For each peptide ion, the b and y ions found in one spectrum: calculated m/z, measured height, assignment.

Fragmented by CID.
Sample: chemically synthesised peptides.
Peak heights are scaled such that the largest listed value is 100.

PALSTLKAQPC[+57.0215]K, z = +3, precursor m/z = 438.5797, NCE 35
<pre>
[147.113] 3 (y1)
[154.075] 1 (y2^2+)
[169.097] 22 (b2)
[202.602] 1 (y3^2+)
[282.181] 9 (b3)
[302.150] 2 (y5^2+)
[307.143] 2 (y2)
[356.224] 1 (b7^2+)
[366.197] 10 (y6^2+)
[369.213] 4 (b4)
[391.742] 4 (b8^2+)
[404.196] 31 (y3)
[422.739] 7 (y7^2+)
[455.771] 3 (b9^2+)
[470.261] 3 (b5)
[473.263] 11 (y8^2+)
[504.298] 2 (b10^2+)
[532.255] 5 (y4)
[573.321] 100 (y10^2+)
[583.345] 7 (b6)
[584.313] 6 (b11^2+)
[603.292] 28 (y5)
[608.840] 63 (y11^2+)
[711.440] 3 (b7)
[731.387] 8 (y6)
[782.477] 1 (b8)
[844.471] 2 (y7)
[910.536] 2 (b9)
[945.519] 1 (y8)
[1032.551] 1 (y9)
[1145.635] 1 (y10)
</pre>

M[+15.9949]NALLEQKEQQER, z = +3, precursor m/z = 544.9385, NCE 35
<pre>
[175.119] 1 (y1)
[216.614] 1 (y3^2+)
[262.086] 15 (b2)
[280.643] 1 (y4^2+)
[304.162] 1 (y2)
[333.123] 17 (b3)
[345.164] 1 (y5^2+)
[409.212] 6 (y6^2+)
[432.220] 4 (y3)
[446.207] 9 (b4)
[473.241] 13 (y7^2+)
[537.762] 26 (y8^2+)
[559.291] 3 (b5)
[560.279] 6 (y4)
[594.304] 91 (y9^2+)
[601.298] 2 (b10^2+)
[650.846] 100 (y10^2+)
[665.327] 1 (b11^2+)
[686.365] 75 (y11^2+)
[688.333] 4 (b6)
[689.321] 8 (y5)
[729.848] 1 (b12^2+)
[743.386] 22 (y12^2+)
[816.392] 2 (b7)
[817.416] 2 (y6)
[944.487] 1 (b8)
[945.475] 1 (y7)
[1073.530] 1 (b9)
[1074.517] 1 (y8)
[1187.601] 1 (y9)
</pre>

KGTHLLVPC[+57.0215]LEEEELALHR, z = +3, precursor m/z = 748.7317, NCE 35
<pre>
[212.619] 1 (b4^2+)
[213.135] 2 (y3^2+)
[269.161] 1 (b5^2+)
[287.171] 2 (b3)
[305.195] 2 (y5^2+)
[312.178] 22 (y2)
[375.237] 6 (b7^2+)
[424.230] 11 (b4)
[425.262] 38 (y3)
[434.238] 6 (y7^2+)
[496.299] 58 (y4)
[503.779] 18 (b9^2+)
[537.314] 17 (b5)
[560.321] 23 (b10^2+)
[563.280] 16 (y9^2+)
[609.383] 56 (y5)
[624.842] 33 (b11^2+)
[650.398] 38 (b6)
[689.363] 54 (b12^2+)
[699.838] 81 (y11^2+)
[738.426] 100 (y6)
[748.364] 1 (y12^2+)
[753.885] 7 (b13^2+)
[797.898] 36 (y13^2+)
[818.406] 54 (b14^2+)
[846.520] 18 (b8)
[854.440] 43 (y14^2+)
[867.468] 58 (y7)
[874.948] 82 (b15^2+)
[910.982] 80 (y15^2+)
[967.009] 26 (b17^2+)
[979.512] 25 (y16^2+)
[996.511] 60 (y8)
[1030.036] 10 (y17^2+)
[1035.538] 34 (b18^2+)
[1058.546] 18 (y18^2+)
[1119.634] 20 (b10)
[1125.553] 40 (y9)
[1238.638] 22 (y10)
[1248.677] 11 (b11)
[1377.719] 2 (b12)
[1398.668] 5 (y11)
[1495.721] 7 (y12)
[1506.762] 3 (b13)
[1819.926] 1 (b16)
[1820.958] 1 (y15)
</pre>

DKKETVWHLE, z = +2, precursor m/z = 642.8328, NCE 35
<pre>
[244.129] 4 (b2)
[261.145] 8 (y2)
[342.179] 3 (y5^2+)
[351.195] 1 (b6^2+)
[372.224] 4 (b3)
[398.203] 14 (y3)
[444.235] 1 (b7^2+)
[457.224] 2 (y7^2+)
[501.267] 8 (b4)
[512.764] 22 (b8^2+)
[521.272] 17 (y8^2+)
[569.306] 69 (b9^2+)
[584.283] 27 (y4)
[585.319] 100 (y9^2+)
[602.314] 11 (b5)
[683.351] 11 (y5)
[701.383] 17 (b6)
[784.399] 15 (y6)
[887.462] 12 (b7)
[913.441] 23 (y7)
[1024.521] 11 (b8)
[1041.536] 21 (y8)
[1137.605] 5 (b9)
[1169.631] 1 (y9)
</pre>

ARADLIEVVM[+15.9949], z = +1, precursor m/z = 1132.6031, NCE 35
<pre>
[414.210] 36 (b4)
[493.233] 1 (y4)
[527.294] 9 (b5)
[606.317] 1 (y5)
[640.378] 9 (b6)
[719.401] 1 (y6)
[769.420] 62 (b7)
[834.428] 1 (y7)
[868.489] 27 (b8)
[905.465] 1 (y8)
[967.557] 100 (b9)
[1061.566] 1 (y9)
</pre>

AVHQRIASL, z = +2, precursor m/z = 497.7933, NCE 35
<pre>
[171.113] 1 (b2)
[219.134] 5 (y2)
[280.182] 1 (y5^2+)
[290.171] 7 (y3)
[296.669] 3 (b5^2+)
[308.172] 8 (b3)
[353.211] 7 (b6^2+)
[388.730] 21 (b7^2+)
[412.741] 100 (y7^2+)
[432.246] 20 (b8^2+)
[436.230] 3 (b4)
[462.275] 4 (y8^2+)
[559.356] 7 (y5)
[592.331] 3 (b5)
[687.415] 18 (y6)
[705.415] 5 (b6)
[776.453] 7 (b7)
[824.474] 7 (y7)
[863.485] 1 (b8)
[923.542] 1 (y8)
</pre>

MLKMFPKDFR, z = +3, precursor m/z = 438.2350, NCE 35
<pre>
[175.119] 3 (y1)
[187.117] 1 (b3^2+)
[219.111] 1 (y3^2+)
[245.132] 8 (b2)
[283.158] 2 (y4^2+)
[322.187] 100 (y2)
[326.171] 1 (b5^2+)
[331.685] 8 (y5^2+)
[373.227] 2 (b3)
[374.698] 3 (b6^2+)
[405.219] 3 (y6^2+)
[438.745] 1 (b7^2+)
[470.739] 15 (y7^2+)
[496.259] 61 (b8^2+)
[504.267] 2 (b4)
[534.787] 89 (y8^2+)
[565.309] 6 (y4)
[569.793] 1 (b9^2+)
[591.329] 58 (y9^2+)
[651.336] 6 (b5)
[662.362] 14 (y5)
[748.388] 8 (b6)
[809.430] 4 (y6)
[876.483] 1 (b7)
[940.471] 4 (y7)
[991.510] 1 (b8)
</pre>

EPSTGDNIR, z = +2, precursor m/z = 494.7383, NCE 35
<pre>
[175.119] 32 (y1)
[227.103] 1 (b2)
[259.140] 1 (y4^2+)
[287.651] 1 (y5^2+)
[288.203] 23 (y2)
[338.175] 3 (y6^2+)
[381.691] 76 (y7^2+)
[402.246] 22 (y3)
[415.182] 1 (b4)
[430.217] 3 (y8^2+)
[472.204] 6 (b5)
[517.273] 26 (y4)
[574.294] 100 (y5)
[587.231] 1 (b6)
[675.342] 30 (y6)
[701.274] 5 (b7)
[762.374] 16 (y7)
[814.358] 1 (b8)
[859.427] 1 (y8)
</pre>

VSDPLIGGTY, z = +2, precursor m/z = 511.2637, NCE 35
<pre>
[182.081] 45 (y1)
[187.108] 1 (b2)
[283.129] 5 (y2)
[302.135] 5 (b3)
[340.150] 4 (y3)
[397.172] 64 (y4)
[399.187] 1 (b4)
[623.340] 1 (y6)
[625.356] 100 (b6)
[682.377] 3 (b7)
[720.393] 9 (y7)
[739.398] 1 (b8)
[835.420] 12 (y8)
[840.446] 46 (b9)
[922.452] 1 (y9)
</pre>

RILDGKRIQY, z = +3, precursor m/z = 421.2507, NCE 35
<pre>
[182.081] 3 (y1)
[192.142] 1 (b3^2+)
[249.655] 1 (b4^2+)
[270.192] 4 (b2)
[278.166] 1 (b5^2+)
[310.140] 1 (y2)
[342.214] 1 (b6^2+)
[354.214] 1 (y5^2+)
[382.724] 100 (y6^2+)
[383.277] 100 (b3)
[423.224] 1 (y3)
[440.238] 1 (y7^2+)
[476.806] 2 (b8^2+)
[496.780] 1 (y8^2+)
[498.303] 54 (b4)
[540.835] 10 (b9^2+)
[553.322] 1 (y9^2+)
[555.325] 1 (b5)
[579.325] 2 (y4)
[683.420] 1 (b6)
[707.420] 1 (y5)
[764.441] 1 (y6)
[839.521] 1 (b7)
[879.468] 1 (y7)
[952.605] 1 (b8)
[992.552] 1 (y8)
</pre>

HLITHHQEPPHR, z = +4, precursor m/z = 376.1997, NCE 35
<pre>
[126.079] 1 (b2^2+)
[137.082] 1 (y3^3+)
[169.433] 1 (y4^3+)
[175.119] 18 (y1)
[182.621] 1 (b3^2+)
[205.119] 5 (y3^2+)
[233.145] 1 (b4^2+)
[247.138] 1 (b6^3+)
[251.150] 17 (b2)
[253.645] 72 (y4^2+)
[255.133] 7 (y6^3+)
[300.819] 100 (y7^3+)
[301.674] 10 (b5^2+)
[312.178] 36 (y2)
[318.167] 2 (y5^2+)
[332.839] 20 (b8^3+)
[364.234] 49 (b3)
[365.189] 67 (b9^3+)
[370.204] 53 (b6^2+)
[380.188] 1 (y9^3+)
[382.196] 1 (y6^2+)
[409.231] 49 (y3)
[417.883] 31 (y10^3+)
[434.233] 22 (b7^2+)
[443.227] 78 (b11^3+)
[450.725] 45 (y7^2+)
[455.578] 27 (y11^3+)
[465.282] 6 (b4)
[498.754] 52 (b8^2+)
[506.283] 39 (y4)
[519.255] 8 (y8^2+)
[547.281] 23 (b9^2+)
[569.779] 11 (y9^2+)
[602.341] 19 (b5)
[626.321] 5 (y10^2+)
[635.326] 3 (y5)
[739.400] 2 (b6)
[763.385] 3 (y6)
[900.443] 1 (y7)
</pre>

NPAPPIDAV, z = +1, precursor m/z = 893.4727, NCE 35
<pre>
[283.140] 1 (b3)
[304.150] 1 (y3)
[380.193] 1 (b4)
[417.234] 1 (y4)
[477.246] 1 (b5)
[514.287] 3 (y5)
[590.330] 2 (b6)
[611.340] 100 (y6)
[682.377] 13 (y7)
[705.357] 5 (b7)
[776.394] 6 (b8)
[779.430] 5 (y8)
</pre>